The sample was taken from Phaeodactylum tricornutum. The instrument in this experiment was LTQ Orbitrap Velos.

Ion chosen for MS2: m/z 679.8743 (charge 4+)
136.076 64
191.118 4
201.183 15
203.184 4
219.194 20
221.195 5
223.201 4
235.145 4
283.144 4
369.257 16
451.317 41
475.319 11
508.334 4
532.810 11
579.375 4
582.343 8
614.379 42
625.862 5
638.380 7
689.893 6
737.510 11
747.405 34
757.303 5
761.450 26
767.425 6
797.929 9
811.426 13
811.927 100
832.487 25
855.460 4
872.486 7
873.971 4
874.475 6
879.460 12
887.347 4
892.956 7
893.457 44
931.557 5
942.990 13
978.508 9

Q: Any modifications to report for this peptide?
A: Yes, specifically an iTRAQ 8-plex tag on the N-terminus, an iTRAQ 8-plex tag on K1 and an iTRAQ 8-plex tag on K15.

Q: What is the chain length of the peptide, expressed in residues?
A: The peptide is 15 residues long.

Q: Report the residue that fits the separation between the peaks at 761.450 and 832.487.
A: A gap of 71.037 fits alanine (A), residue mass 71.037.

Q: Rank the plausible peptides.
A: (itraq8)-K(itraq8)PDDVSQDEYVAFYK(itraq8) [0.99]

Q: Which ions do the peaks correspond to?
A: 811.93 (b9++) | 136.08 (imm(Y)) | 893.46 (b10++) | 614.38 (y2) | 451.32 (y1) | 747.41 (b8++) | 761.45 (y3) | 832.49 (y4) | 369.26 (b1++) | 942.99 (b11++) | 532.81 (b4++) | 737.51 (b1) | 978.51 (b12++) | 582.34 (b5++) | 689.89 (b7++) | 625.86 (b6++) | 931.56 (y5)

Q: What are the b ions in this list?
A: b1, b4, b5, b6, b7, b8, b9, b10, b11 and b12.